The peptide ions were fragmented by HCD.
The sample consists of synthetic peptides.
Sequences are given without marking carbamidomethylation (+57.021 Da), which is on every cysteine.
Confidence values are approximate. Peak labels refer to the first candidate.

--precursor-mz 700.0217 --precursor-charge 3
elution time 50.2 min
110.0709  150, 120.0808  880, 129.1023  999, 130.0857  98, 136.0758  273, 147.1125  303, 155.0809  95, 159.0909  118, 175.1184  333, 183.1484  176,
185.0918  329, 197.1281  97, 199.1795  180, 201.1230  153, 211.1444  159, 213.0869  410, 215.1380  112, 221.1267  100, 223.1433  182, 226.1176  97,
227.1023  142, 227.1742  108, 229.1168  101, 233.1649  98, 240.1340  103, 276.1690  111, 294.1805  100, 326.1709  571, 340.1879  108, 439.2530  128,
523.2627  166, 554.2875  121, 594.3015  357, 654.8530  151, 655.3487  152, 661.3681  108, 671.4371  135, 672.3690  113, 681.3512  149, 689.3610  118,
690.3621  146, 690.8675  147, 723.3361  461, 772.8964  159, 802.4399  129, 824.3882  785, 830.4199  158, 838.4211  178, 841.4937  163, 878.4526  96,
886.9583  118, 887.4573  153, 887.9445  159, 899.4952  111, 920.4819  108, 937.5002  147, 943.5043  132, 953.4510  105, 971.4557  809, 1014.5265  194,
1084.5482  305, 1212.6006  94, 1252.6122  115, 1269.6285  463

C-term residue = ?
Arginine, i.e. R.

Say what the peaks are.
mz,ion
120.08,F immonium
175.12,y1
183.15,PL-CO internal
185.09,a2
199.18,LL-CO internal
201.12,LD-CO internal
211.14,PL internal
213.09,b2
227.17,LL internal
229.12,LD internal
276.17,FK internal
326.17,b3
439.25,b4
523.26,y4
554.29,b5
594.30,y5
690.36,y12-H2O 2+
690.87,y12-H2O 2+ isotope
723.34,y6
772.90,y13 2+
824.39,y7
830.42,y14 2+
878.45,y15-NH3 2+
886.96,y15 2+
887.46,y15 2+ isotope
943.50,y16 2+
953.45,y8-H2O
971.46,y8
1014.53,b9
1084.55,y9
1212.60,y10
1252.61,y11-NH3
1269.63,y11

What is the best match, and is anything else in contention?
DPLLDFKGQIFTEANFSR, probability 99%

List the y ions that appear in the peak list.
y1, y4, y5, y6, y7, y8, y9, y10, y11, y13, y14, y15 and y16.

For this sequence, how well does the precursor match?
The m/z calculates to 700.0250, so the error is -4.7 ppm.

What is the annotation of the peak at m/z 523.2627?
m/z 523.2627 represents y4, namely the last 4 residues (NFSR), charge 1+.